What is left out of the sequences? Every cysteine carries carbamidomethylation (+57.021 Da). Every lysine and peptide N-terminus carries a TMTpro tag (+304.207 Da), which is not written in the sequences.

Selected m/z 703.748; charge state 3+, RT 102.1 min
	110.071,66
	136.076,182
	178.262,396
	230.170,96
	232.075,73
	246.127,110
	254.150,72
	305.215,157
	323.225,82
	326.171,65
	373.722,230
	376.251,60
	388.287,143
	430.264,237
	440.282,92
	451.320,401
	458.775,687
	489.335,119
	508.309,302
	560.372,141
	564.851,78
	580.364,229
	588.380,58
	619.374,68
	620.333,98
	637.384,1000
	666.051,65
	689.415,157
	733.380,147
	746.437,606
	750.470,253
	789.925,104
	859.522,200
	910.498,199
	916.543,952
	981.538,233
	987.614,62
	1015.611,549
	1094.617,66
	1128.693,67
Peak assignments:
- 451.32: y1 +K
- 580.36: y2 +E
- 637.38: y3 +G
- 750.47: y4 +I
- 910.50: y5 +C
- 981.54: y6 +A
- 1094.62: y7 +I
- 376.25: b1 +A
- 489.34: b2 +L
- 560.37: b3 +A
- 689.42: b4 +E
- 746.44: b5 +G
- 859.52: b6 +L
- 916.54: b7 +G
- 1015.61: b8 +V
- 1128.69: b9 +I
- 619.37: y3-H2O
- 987.61: a8
- 232.08: int. AC
- 305.22: cleaved tag
Best match: ALAEGLGVIACIGEK, probability 0.99
Mods: only the fixed ones
Molecular formula: C81[13C]14H163N19[15N]4O27S
Monoisotopic mass: 2108.2161 Da
Explained intensity: 63%
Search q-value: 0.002
Organism: Mus musculus
Residues the ladder does not order: none

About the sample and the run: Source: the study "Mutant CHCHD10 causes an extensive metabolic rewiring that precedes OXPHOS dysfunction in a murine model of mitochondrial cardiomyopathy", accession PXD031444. The sample is from Mus musculus. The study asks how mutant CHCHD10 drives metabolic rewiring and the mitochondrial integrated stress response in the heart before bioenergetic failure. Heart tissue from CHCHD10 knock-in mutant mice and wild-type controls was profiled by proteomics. Experimental condition: material: heart. Proteolytic enzyme: trypsin. Run on Orbitrap Fusion Lumos, fragmented with HCD.